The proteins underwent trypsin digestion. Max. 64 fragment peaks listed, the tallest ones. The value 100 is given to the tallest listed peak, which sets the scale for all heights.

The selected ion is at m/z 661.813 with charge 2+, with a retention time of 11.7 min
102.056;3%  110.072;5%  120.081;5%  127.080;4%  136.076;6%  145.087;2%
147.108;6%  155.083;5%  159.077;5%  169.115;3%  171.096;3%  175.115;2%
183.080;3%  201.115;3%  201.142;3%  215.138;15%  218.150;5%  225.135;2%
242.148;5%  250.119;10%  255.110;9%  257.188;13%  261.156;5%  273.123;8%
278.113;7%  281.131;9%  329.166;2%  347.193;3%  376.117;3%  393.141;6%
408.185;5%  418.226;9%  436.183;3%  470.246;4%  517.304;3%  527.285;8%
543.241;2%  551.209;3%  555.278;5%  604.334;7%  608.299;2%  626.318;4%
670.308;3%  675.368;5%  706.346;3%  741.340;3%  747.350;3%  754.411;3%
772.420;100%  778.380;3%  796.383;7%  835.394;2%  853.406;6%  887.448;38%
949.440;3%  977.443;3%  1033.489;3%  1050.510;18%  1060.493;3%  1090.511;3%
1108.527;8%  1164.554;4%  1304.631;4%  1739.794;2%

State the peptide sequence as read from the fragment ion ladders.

A neutral mass of 1321.611 Da follows from the precursor at m/z 661.813 with charge 2+.

y series, read from the C-terminus, beginning at water plus a proton (19.018):
y2 218.150: +199.132 = a gap, perhaps A + K
y3 347.193: +129.043 = E
y4 418.226: +71.033 = A
y5 517.304: +99.078 = V
y6 604.334: +87.030 = S
y7 675.368: +71.034 = A
y8 772.420: +97.052 = P
y9 887.448: +115.028 = D
y10 1050.510: +163.062 = Y
y11 1164.554: +114.044 = N
From the end of the y ladder to the whole peptide (MH+): 158.06 = a gap, perhaps A + S, or G + T

b series (read from the N-terminus; start 1.007, a proton):
b2 159.077: +158.070 = a gap, perhaps A + S, or G + T
b4 436.183: +277.106 = a gap, perhaps N + Y
b5 551.209: +115.026 = D

Result: {158.070}NYDPASVAE{199.132}, incomplete where a mass is shown.

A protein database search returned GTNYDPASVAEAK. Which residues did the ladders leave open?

158.070 = GT (calculated 158.069)
199.132 = AK (calculated 199.132)
Peptide mass: 1321.615 Da (calculated).

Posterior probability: 0.99
Fragment annotation: immonium E 102.056 | immonium Y 136.076 | b2 159.077 | y2 218.150 | internal NY-CO 250.119 | b3-H2O 255.110 | internal NY 278.113 | y3 347.193 | internal NYD 393.141 | a4 408.185 | y4 418.226 | b4 436.183 | y5 517.304 | b5 551.209 | internal PASVAE 555.278 | y6 604.334 | y7 675.368 | y8-H2O 754.411 | y8 772.420 | y9 887.448 | y10-NH3 1033.489 | y10 1050.510 | y11 1164.554